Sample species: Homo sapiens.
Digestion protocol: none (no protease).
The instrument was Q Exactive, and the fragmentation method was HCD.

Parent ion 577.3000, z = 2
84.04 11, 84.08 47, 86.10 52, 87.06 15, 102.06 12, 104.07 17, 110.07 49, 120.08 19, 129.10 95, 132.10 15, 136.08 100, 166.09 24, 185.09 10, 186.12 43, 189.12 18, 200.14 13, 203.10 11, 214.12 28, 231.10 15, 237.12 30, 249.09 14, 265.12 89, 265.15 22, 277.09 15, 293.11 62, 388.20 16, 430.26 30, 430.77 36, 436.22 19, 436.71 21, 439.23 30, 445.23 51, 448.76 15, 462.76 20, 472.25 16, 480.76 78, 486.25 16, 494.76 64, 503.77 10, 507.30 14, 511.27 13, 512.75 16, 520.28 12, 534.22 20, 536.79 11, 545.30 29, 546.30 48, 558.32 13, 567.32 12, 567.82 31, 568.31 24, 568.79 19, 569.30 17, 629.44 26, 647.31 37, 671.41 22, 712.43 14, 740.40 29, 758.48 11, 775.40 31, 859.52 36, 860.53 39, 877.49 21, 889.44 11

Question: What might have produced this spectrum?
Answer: M[+15.9949]EKEIKNVF
ID confidence: 99%

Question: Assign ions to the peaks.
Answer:
mz,ion
166.09,y1
265.15,y2
507.30,y4
277.09,b2
534.22,b4
647.31,b5
775.40,b6
388.20,b6²⁺
889.44,b7
445.23,b7²⁺
494.76,b8²⁺
430.26,y7-H2O²⁺
436.22,b7-H2O²⁺
436.71,b7-NH3²⁺
249.09,a2
545.30,p-CH4SO²⁺
568.79,p-NH3²⁺
84.04,E-H2O immonium
84.08,K-NH3 immonium
86.10,L/I immonium
87.06,N immonium
102.06,E immonium
120.08,F immonium

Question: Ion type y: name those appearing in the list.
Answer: y1, y2 and y4.

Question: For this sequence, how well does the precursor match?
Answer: From the calculated m/z, 577.2997, an error of +0.5 ppm follows.